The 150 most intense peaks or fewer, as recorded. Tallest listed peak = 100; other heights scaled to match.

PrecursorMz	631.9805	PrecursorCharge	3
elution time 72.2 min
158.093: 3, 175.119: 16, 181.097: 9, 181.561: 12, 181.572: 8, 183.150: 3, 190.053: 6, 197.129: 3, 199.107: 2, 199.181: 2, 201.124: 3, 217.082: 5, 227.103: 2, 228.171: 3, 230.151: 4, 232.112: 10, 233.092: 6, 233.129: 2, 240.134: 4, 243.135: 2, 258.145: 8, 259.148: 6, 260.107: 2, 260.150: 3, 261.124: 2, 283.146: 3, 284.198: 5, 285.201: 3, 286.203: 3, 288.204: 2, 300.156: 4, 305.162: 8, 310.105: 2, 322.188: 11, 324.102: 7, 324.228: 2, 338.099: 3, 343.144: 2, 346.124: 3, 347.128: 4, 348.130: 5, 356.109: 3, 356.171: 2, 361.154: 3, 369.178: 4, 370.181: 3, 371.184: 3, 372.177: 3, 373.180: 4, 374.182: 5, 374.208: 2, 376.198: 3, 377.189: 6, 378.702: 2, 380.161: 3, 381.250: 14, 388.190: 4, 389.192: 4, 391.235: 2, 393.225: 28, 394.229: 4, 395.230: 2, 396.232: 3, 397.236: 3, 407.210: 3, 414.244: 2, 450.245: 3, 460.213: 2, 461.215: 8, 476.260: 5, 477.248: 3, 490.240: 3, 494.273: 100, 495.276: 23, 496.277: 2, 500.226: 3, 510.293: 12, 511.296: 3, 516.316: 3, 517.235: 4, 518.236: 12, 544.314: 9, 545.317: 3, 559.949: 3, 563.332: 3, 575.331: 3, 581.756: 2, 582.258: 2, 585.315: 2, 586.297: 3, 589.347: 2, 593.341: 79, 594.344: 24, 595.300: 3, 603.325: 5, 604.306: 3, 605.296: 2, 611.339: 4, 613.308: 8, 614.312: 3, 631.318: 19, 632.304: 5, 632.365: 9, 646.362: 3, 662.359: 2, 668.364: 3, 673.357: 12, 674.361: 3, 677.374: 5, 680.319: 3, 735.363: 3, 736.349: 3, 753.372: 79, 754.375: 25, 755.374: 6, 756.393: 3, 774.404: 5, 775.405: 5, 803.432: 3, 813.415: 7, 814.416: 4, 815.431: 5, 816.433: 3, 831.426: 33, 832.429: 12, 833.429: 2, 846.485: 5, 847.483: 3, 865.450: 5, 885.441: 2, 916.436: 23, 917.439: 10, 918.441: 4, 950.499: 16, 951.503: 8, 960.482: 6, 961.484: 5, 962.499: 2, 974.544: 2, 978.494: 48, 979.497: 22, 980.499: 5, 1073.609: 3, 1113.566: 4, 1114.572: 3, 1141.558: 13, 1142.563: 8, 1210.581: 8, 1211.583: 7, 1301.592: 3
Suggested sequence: [Acetyl]-YPIKETGFYC[Carbamidomethyl]VTAFR (75%) / YPIK[Acetyl]ETGFYC[Carbamidomethyl]VTAFR (20%)
The peaks do not settle the modification site.
Protein's organism: Saccharomyces cerevisiae
Matched peaks, assuming the first: 158.09: y1-NH3; 175.12: y1; 201.12: internal VT; 230.15: internal KE-CO; 232.11: internal C[Carbamidomethyl]V-CO; 240.13: internal KE-H2O; 258.15: internal KE; 260.11: internal C[Carbamidomethyl]V; 305.16: y2-NH3; 322.19: y2; 324.10: internal YC[Carbamidomethyl]; 343.14: internal C[Carbamidomethyl]VT-H2O; 361.15: internal C[Carbamidomethyl]VT; 376.20: y3-NH3; 377.19: y6^2; 378.70: b6-H2O^2; 393.23: y3; 394.23: y3 iso1; 395.23: y3 iso2; 407.21: b7-H2O^2; 476.26: y4-H2O; 477.25: y4-NH3; 494.27: y4; 495.28: y4 iso1; 496.28: y4 iso2; 516.32: a4; 544.31: b4; 545.32: b4 iso1; 575.33: y5-H2O; 593.34: y5; 594.34: y5 iso1; 673.36: b5; 674.36: b5 iso1; 735.36: y6-H2O; 736.35: y6-NH3; 753.37: y6; 754.38: y6 iso1; 755.37: y6 iso2; 756.39: b6-H2O; 774.40: b6; 775.41: b6 iso1; 803.43: a7; 813.42: b7-H2O; 814.42: b7-H2O iso1; 831.43: b7; 832.43: b7 iso1; 833.43: b7 iso2; 916.44: y7; 917.44: y7 iso1; 918.44: y7 iso2; 950.50: a8; 951.50: a8 iso1; 960.48: b8-H2O; 961.48: b8-H2O iso1; 978.49: b8; 979.50: b8 iso1; 980.50: b8 iso2; 1113.57: a9; 1114.57: a9 iso1; 1141.56: b9; 1142.56: b9 iso1; 1301.59: b10

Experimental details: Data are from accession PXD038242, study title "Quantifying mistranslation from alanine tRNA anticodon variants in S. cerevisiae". organism=Saccharomyces cerevisiae. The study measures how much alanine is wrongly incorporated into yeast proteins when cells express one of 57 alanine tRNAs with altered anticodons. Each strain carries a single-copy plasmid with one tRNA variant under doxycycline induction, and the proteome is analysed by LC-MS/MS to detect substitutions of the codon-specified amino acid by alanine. Recorded for this sample: material: cells; medium: medium lacking leucine and uracil. The digest was prepared with trypsin. The instrument was Orbitrap Eclipse, and the fragmentation method was HCD.